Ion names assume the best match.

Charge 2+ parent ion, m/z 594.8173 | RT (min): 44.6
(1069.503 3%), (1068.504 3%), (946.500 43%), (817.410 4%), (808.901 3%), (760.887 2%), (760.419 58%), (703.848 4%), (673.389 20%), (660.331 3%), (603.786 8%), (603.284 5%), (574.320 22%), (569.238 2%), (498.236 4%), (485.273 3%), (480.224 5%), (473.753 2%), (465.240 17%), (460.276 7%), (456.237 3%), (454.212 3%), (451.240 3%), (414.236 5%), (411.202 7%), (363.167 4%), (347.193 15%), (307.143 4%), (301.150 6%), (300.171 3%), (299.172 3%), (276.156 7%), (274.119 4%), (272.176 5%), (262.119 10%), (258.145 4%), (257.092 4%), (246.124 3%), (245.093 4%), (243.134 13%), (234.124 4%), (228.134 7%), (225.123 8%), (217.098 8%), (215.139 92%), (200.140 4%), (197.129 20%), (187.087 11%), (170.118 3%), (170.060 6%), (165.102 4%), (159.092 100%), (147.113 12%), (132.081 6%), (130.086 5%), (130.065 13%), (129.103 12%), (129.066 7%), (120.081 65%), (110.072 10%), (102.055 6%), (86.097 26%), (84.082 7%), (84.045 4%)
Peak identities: {"84.045": "imm E-H2O", "84.082": "imm K-NH3", "86.097": "imm L/I", "102.055": "a1", "129.103": "y1-H2O", "130.086": "y1-NH3", "147.113": "y1", "159.092": "imm W", "200.140": "NL-CO internal", "215.139": "a2", "225.123": "b2-H2O", "228.134": "NL internal", "243.134": "b2", "246.124": "WS-CO internal", "258.145": "y2-H2O", "272.176": "IW-CO internal", "274.119": "WS internal", "276.156": "y2", "299.172": "NLA internal", "300.171": "IW internal", "301.150": "SVN internal", "347.193": "y3", "411.202": "b3-H2O", "414.236": "SVNL internal", "460.276": "y4", "465.240": "y8-NH3^2", "473.753": "y8^2", "498.236": "b4-H2O", "574.320": "y5", "673.389": "y6", "760.419": "y7", "946.500": "y8"}
Candidates, best first:
1. EIWSVNLAEK: 99%
Mods: none; Molecular formula: C54H85N13O17; Calculated mass: 1187.6186 Da; Mass error: +1.2 ppm; Matched intensity: 69%; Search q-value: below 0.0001; Protein match: Outer membrane protein assembly factor BamB (bamB, A0A6L9JJL6); Position in protein: 88-97; Species: Photorhabdus laumondii; Observed mass: 1187.620 Da; Order not shown by the fragments: E1-I2

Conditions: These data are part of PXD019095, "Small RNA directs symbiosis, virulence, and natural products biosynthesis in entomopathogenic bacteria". Sample from Photorhabdus laumondii. Peptides were produced with trypsin as the protease. Measured on Q Exactive.